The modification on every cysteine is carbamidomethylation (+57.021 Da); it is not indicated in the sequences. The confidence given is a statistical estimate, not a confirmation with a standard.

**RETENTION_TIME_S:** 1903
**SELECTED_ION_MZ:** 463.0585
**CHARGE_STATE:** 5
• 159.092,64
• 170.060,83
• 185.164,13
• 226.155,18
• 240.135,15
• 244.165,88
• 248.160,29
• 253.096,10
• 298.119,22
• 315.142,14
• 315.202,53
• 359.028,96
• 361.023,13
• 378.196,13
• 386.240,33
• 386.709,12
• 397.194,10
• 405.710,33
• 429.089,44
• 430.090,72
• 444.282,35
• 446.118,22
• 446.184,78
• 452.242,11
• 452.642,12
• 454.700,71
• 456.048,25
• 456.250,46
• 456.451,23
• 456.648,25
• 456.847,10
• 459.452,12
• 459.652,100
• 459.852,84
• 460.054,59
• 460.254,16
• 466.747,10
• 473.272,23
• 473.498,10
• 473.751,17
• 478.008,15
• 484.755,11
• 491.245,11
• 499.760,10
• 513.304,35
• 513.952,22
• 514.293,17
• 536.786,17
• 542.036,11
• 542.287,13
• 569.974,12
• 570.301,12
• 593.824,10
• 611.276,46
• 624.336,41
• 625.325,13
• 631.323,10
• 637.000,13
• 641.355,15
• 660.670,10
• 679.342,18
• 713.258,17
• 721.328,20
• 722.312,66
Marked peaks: 244.17 [y2], 315.20 [y3], 473.27 [y5], 536.79 [y10 2+], 513.95 [y14 3+], 386.24 [b3], 386.71 [b6 2+], 499.76 [b8 2+], 452.24 [b11 3+], 226.16 [y2-H2O], 456.25 [y5-NH3], 240.14 [b2-H2O], 378.20 [b6-NH3 2+], 491.25 [b8-NH3 2+], 459.45 [prec-H2O 5+], 459.65 [prec-NH3 5+], 459.85 [prec-NH3 5+ 13C], 460.05 [prec-NH3 5+ 13C2], 460.25 [prec-NH3 5+ 13C3]
Top candidate: KEKEKEPEKLDKLENSAAPK
Reliability: 90%
Molecular formula: C100H171N27O35; Mass error: +5.6 ppm; Bonds covered: 8 of 19; Taxon: Homo sapiens; Observed mass: 2310.256 Da; Residues the ladder does not order: K1-K3, E4-E6, P7-E8, K9-L10, K12-N15, S16-A17, P19-K20

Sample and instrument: Taxonomy: Homo sapiens. Sample conditions: strain: HEK293T; material: cells. The peptides come from proteins digested with trypsin. Fragmented by HCD.